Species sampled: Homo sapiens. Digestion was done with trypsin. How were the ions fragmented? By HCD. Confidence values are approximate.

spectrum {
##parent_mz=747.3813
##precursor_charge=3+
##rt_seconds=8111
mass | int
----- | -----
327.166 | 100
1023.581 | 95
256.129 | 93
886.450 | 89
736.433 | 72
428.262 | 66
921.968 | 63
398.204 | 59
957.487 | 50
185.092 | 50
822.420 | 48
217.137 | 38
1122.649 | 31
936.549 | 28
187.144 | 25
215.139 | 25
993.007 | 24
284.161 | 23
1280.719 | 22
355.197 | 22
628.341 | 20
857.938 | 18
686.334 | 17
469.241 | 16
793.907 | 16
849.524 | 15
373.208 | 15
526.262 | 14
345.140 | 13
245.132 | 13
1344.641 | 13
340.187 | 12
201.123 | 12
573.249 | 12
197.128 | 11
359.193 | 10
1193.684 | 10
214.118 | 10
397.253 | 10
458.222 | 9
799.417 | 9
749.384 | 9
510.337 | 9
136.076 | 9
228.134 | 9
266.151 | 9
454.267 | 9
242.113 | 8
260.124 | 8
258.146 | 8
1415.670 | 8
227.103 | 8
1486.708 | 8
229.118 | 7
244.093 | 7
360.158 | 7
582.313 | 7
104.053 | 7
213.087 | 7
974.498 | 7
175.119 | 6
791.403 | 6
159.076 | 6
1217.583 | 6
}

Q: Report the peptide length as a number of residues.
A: A total of 23 residues.

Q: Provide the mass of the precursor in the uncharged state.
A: 2239.122 Da; that is (m/z − 1.00728) times 3.

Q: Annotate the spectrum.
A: {"104.053": "Imm-M", "175.119": "y1", "185.092": "b2", "214.118": "int. AAA", "227.103": "int. PE", "228.134": "a3", "256.129": "b3", "327.166": "b4", "360.158": "int. EMV", "398.204": "b5", "428.262": "y4", "469.241": "b6", "526.262": "b7", "793.907": "y14^2", "822.420": "y15^2", "857.938": "y16^2", "886.450": "y17^2", "921.968": "y18^2", "957.487": "y19^2", "974.498": "y9", "993.007": "y20^2"}

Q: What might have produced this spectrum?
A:
#1 [Acetyl]-AAAAAAGAGPEMVRGQVFDVGPR: 99%

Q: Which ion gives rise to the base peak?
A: The peak at m/z 327.166 is b4: the first 4 residues (AAAA), charge 1+.

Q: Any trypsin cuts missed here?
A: The enzyme failed to cut after R14, giving a count of 1.